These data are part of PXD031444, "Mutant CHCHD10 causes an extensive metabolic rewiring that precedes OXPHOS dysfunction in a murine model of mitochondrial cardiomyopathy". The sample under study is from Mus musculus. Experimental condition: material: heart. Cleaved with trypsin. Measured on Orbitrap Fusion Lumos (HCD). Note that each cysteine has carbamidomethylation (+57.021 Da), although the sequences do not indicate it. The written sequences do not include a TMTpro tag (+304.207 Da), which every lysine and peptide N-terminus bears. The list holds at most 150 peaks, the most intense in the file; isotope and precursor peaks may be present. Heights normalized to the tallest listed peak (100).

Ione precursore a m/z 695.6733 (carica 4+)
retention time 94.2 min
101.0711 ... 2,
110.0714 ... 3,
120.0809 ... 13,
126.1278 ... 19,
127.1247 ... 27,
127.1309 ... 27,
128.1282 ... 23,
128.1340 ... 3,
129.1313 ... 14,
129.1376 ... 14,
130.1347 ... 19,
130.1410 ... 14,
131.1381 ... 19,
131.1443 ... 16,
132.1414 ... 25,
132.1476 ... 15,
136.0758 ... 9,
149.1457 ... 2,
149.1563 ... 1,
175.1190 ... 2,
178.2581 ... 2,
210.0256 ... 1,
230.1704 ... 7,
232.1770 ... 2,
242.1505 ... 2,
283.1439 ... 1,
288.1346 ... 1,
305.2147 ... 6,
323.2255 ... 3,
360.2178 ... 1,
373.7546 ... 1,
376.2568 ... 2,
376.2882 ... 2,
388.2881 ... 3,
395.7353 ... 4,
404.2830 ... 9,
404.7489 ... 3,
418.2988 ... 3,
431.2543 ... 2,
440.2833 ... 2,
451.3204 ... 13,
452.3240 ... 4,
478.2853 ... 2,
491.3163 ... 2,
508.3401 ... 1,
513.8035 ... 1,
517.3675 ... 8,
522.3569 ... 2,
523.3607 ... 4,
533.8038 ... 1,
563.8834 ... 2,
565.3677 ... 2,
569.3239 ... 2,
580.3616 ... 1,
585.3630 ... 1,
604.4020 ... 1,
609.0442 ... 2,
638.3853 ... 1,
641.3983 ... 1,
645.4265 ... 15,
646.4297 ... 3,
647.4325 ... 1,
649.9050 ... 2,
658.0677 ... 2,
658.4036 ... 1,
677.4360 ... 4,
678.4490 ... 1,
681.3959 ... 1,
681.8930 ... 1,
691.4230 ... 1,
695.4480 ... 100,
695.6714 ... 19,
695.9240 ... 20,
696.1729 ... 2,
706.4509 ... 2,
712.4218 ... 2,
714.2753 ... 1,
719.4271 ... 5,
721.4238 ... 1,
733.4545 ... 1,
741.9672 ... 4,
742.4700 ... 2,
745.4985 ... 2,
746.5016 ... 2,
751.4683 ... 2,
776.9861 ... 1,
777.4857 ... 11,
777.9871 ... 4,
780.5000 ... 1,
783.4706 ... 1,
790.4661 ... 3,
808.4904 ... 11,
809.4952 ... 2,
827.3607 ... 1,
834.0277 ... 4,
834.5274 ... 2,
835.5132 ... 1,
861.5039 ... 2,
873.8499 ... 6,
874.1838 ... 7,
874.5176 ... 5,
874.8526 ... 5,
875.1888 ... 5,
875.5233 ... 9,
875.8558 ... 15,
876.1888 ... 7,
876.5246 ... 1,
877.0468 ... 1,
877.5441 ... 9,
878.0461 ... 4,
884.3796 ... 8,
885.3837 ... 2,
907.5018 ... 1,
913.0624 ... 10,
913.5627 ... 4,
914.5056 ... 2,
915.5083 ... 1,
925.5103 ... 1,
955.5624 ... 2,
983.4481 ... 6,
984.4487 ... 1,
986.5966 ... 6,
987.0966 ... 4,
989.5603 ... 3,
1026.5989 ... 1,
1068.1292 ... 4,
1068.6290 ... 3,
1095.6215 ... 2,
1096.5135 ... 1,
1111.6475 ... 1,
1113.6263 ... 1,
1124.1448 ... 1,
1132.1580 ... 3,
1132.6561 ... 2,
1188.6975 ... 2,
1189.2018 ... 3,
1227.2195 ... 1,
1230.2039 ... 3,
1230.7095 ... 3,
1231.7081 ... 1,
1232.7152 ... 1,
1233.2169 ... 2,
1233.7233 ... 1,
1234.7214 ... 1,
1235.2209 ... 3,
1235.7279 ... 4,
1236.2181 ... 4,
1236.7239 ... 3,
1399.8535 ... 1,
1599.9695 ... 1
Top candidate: VIQYFASIAAIGDRSKK
Confidence in the match: 99%
Elemental formula: C109[13C]21H214N26[15N]6O33; Calculated monoisotopic mass: 2778.6578 Da; Matched intensity: 61%; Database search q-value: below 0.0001; Protein match: Myosin-6 (Myh6, Q02566); Organism: Mus musculus; Observed mass: 2778.664 Da
Ion assignments:
127.1247  reporter ion
127.1309  reporter ion
132.1414  reporter ion
128.1282  reporter ion
695.9240  prec(4+) iso1
130.1347  reporter ion
126.1278  reporter ion
695.6714  prec(4+)
131.1381  reporter ion
131.1443  reporter ion
132.1476  reporter ion
645.4265  b3
129.1376  reporter ion
129.1313  reporter ion
130.1410  reporter ion
120.0809  immonium F
451.3204  y1
808.4904  b4
777.4857  y9(2+)
913.0624  y12(2+)
877.5441  y11(2+)
404.2830  b1
136.0758  immonium Y
517.3675  b2
305.2147  whole tag
986.5966  y13(2+)
878.0461  y11(2+) iso1
741.9672  y8(2+)
913.5627  y12(2+) iso1
777.9871  y9(2+) iso1
834.0277  y10(2+)
1068.1292  y14(2+)
452.3240  y1 iso1
987.0966  y13(2+) iso1
646.4297  b3 iso1
1068.6290  y14(2+) iso1
128.1340  reporter ion
1132.1580  y15(2+)
1189.2018  y16(2+) iso1
1188.6975  y16(2+)
101.0711  immonium Q
809.4952  b4 iso1
376.2568  y4(3+)
696.1729  prec(4+) iso2
242.1505  internal IQ
1095.6215  b7-H2O
706.4509  y7(2+)
834.5274  y10(2+) iso1
376.2882  a1
1132.6561  y15(2+) iso1
742.4700  y8(2+) iso1
563.8834  y4(2+)
955.5624  b5
712.4218  y14(3+)
649.9050  y6(2+)
658.0677  y13(3+)
609.0442  y12(3+)
1113.6263  b7
691.4230  prec-NH3(4+)
647.4325  b3 iso2
585.3630  y11(3+)
641.3983  y6-NH3(2+)
1026.5989  b6
733.4545  y8-NH3(2+)
780.5000  a4
658.4036  y13(3+) iso1